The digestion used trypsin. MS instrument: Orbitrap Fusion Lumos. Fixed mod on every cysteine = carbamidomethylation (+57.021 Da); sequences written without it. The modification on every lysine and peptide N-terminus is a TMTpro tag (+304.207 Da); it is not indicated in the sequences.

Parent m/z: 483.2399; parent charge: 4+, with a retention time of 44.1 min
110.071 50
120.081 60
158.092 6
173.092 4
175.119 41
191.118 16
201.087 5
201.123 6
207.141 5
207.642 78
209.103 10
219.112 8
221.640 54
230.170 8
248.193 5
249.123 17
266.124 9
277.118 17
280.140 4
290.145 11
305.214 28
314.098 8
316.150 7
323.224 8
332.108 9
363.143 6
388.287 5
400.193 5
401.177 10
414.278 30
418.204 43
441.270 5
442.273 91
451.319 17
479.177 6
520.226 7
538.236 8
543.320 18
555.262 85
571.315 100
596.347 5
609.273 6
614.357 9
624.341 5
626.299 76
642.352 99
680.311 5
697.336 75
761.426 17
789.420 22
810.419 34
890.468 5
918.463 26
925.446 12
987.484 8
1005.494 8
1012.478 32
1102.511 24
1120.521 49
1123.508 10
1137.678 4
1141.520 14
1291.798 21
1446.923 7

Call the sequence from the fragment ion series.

The precursor's neutral mass is 1928.930 Da, given m/z 483.2399 and charge 4+.

y ions read from the C-terminal end; the starting point is water plus a proton (19.018):
y1 175.119: +156.101 = R
y2 290.145: +115.026 = D
y3 418.204: +128.059 = Q
y4 555.262: +137.058 = H
y5 626.299: +71.037 = A
y6 697.336: +71.037 = A
y7 810.419: +113.083 = L/I
y8 925.446: +115.027 = D
y9 1012.478: +87.032 = S
y10 1141.520: +129.042 = E
Delta (MH+ - last y): 788.42 = an open gap

b-ion ladder, read starting at the N-terminus, from a single proton (1.007):
b1 442.273: +441.266 = H with the terminal +304.21
b2 571.315: +129.042 = E
b3 642.352: +71.037 = A
b4 789.420: +147.068 = F
b5 918.463: +129.043 = E
b6 1005.494: +87.031 = S
b7 1120.521: +115.027 = D

Peptide match HEAFESDLAAHQDR; calc. mass 1928.930 Da. Note that the steps do not separate L from I.

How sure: firm, 99%
Peak identities:
ion	m/z
H immonium	110.07
F immonium	120.08
y1-NH3	158.09
internal-EA-CO	173.09
y1	175.12
internal-AF-CO	191.12
internal-EA	201.09
internal-AH	209.10
internal-AF	219.11
b1++	221.64
internal-FE-CO	249.12
internal-HQ	266.12
internal-FE	277.12
internal-AAH	280.14
y2	290.15
whole tag	305.21
internal-ESD-H2O	314.10
internal-SDL	316.15
internal-ESD	332.11
y3-H2O	400.19
y3-NH3	401.18
a1	414.28
y3	418.20
b1	442.27
internal-FESD	479.18
y4-NH3	538.24
a2	543.32
y4	555.26
b2	571.32
y5-NH3	609.27
a3	614.36
b3-H2O	624.34
y5	626.30
b3	642.35
y12++	680.31
y6	697.34
a4	761.43
b4	789.42
y7	810.42
a5	890.47
b5	918.46
y8	925.45
b6-H2O	987.48
b6	1005.49
y9	1012.48
b7-H2O	1102.51
b7	1120.52
y10-H2O	1123.51
y10	1141.52